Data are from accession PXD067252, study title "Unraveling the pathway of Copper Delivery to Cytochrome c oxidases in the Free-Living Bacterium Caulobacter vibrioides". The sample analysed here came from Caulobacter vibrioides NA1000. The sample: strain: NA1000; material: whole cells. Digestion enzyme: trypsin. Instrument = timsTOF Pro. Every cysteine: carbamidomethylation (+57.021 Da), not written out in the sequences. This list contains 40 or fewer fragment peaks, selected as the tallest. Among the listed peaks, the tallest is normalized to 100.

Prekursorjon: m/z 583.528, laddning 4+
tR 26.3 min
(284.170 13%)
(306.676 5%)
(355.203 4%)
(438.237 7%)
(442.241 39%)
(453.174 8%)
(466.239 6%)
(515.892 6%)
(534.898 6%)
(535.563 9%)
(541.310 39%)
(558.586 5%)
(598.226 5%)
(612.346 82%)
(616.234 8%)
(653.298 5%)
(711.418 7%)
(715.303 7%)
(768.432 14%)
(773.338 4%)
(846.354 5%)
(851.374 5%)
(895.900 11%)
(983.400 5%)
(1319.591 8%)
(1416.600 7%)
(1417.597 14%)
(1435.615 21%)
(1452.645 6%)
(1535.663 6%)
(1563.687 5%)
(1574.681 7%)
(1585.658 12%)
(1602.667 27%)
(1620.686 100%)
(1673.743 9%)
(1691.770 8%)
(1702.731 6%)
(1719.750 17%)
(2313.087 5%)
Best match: EDAHYVMHLHSDQGVAVSAHK [0.99]
Molecular formula: C100H151N31O32S
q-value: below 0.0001
Protein match: Putative aldolase class 2 protein CC_1201 (CC_1201, Q9A8Z4)
Order taken from the database: E1-H4, L9-D12, H20-K21
Marked peaks:
(284.170 13%) <y(2)>
(306.676 5%) <y(6)^2>
(355.203 4%) <y(3)>
(438.237 7%) <n/a>
(442.241 39%) <y(4)>
(453.174 8%) <b(4)>
(466.239 6%) <n/a>
(515.892 6%) <n/a>
(534.898 6%) <n/a>
(535.563 9%) <n/a>
(541.310 39%) <y(5)>
(558.586 5%) <n/a>
(598.226 5%) <b(5)-H2O>
(612.346 82%) <y(6)>
(616.234 8%) <b(5)>
(653.298 5%) <n/a>
(711.418 7%) <y(7)>
(715.303 7%) <b(6)>
(768.432 14%) <y(8)>
(773.338 4%) <b(13)-H2O^2>
(846.354 5%) <b(7)>
(851.374 5%) <b(15)-H2O^2>
(895.900 11%) <b(16)^2>
(983.400 5%) <b(8)>
(1319.591 8%) <n/a>
(1416.600 7%) <n/a>
(1417.597 14%) <b(12)-H2O>
(1435.615 21%) <b(12)>
(1452.645 6%) <n/a>
(1535.663 6%) <a(13)>
(1563.687 5%) <b(13)>
(1574.681 7%) <n/a>
(1585.658 12%) <n/a>
(1602.667 27%) <b(14)-H2O>
(1620.686 100%) <b(14)>
(1673.743 9%) <n/a>
(1691.770 8%) <a(15)>
(1702.731 6%) <b(15)-NH3>
(1719.750 17%) <b(15)>
(2313.087 5%) <n/a>